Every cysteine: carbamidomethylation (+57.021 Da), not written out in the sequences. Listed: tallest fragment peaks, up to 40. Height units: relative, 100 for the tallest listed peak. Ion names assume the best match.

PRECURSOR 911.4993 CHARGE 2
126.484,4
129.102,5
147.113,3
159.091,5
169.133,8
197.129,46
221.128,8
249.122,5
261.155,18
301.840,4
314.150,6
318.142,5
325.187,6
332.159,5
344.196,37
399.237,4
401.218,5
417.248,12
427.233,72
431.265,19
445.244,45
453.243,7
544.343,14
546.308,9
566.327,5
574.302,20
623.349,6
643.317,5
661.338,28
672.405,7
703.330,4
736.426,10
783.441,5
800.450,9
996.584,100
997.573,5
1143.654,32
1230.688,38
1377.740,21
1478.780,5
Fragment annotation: 147.113 -> y1 +K, 261.155 -> y2 +N, 431.265 -> y4 +GI, 544.343 -> y5 +L, 672.405 -> y6 +Q, 800.450 -> y7 +Q, 996.584 -> y9 +PV, 1143.654 -> y10 +F, 1230.688 -> y11 +S, 1377.740 -> y12 +F, 1478.780 -> y13 +T, 197.129 -> b2 +(+26)-LG, 344.196 -> b3 +F, 445.244 -> b4 +T, 129.102 -> y1-18, 783.441 -> y7-17, 427.233 -> b4-18, 574.302 -> b5-18, 661.338 -> b6-18, 169.133 -> a2, 417.248 -> a4, 221.128 -> internal FT-28, 249.122 -> internal FT, 314.150 -> internal SFP-18, 325.187 -> internal PVQ, 332.159 -> internal SFP, 453.243 -> internal PVQQ, 566.327 -> internal PVQQL, 623.349 -> internal PVQQLG
Sequences that fit:
  (+26)-LGFTFSFPVQQLGINK: 90%
PTMs: an acetaldehyde adduct on the N-terminus | Calculated mass: 1820.9825 Da | Error: +0.8 ppm

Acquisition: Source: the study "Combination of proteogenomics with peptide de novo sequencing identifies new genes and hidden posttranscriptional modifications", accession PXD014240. Origin (species): Sordaria macrospora. Recorded for this sample: strain: R19027 (wild type); genotype: wild type; genome: PRJNA391581; material: mycelium; time: 7 days; medium: BMM liquid medium; method: trypsin digestion, pH 8. Cleavage enzyme: trypsin.